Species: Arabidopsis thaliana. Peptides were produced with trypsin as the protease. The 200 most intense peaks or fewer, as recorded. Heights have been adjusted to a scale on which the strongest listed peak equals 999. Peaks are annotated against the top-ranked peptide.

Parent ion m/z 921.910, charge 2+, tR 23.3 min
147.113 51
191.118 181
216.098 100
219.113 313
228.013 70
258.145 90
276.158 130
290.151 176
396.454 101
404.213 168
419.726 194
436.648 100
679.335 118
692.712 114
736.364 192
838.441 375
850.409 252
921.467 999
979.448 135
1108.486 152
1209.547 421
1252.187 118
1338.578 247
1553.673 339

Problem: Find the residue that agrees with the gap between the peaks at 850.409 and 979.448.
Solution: A difference of 129.039 is observed; it matches glutamate (E), residue mass 129.043.

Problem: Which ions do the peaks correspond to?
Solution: 147.11 (y1 +K) | 276.16 (y2 +E) | 404.21 (y3 +Q) | 679.34 (y5 +FQ) | 736.36 (y6 +G) | 850.41 (y7 +N) | 979.45 (y8 +E) | 1108.49 (y9 +E) | 1209.55 (y10 +T) | 1338.58 (y11 +E) | 1553.67 (y13 +SQ) | 219.11 (b2 +FA) | 290.15 (b3 +A) | 258.15 (y2-H2O) | 191.12 (a2) | 216.10 (int(SQ))

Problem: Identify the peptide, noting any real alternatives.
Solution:
1. FAASQETEENGFQQEK (99%)

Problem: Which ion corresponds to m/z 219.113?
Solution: mz=219.113; ion=b2; description=the first 2 residues (FA), charge 1+

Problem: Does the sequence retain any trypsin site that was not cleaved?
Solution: Zero missed sites.

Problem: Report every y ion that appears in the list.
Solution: y1, y2, y3, y5, y6, y7, y8, y9, y10, y11 and y13.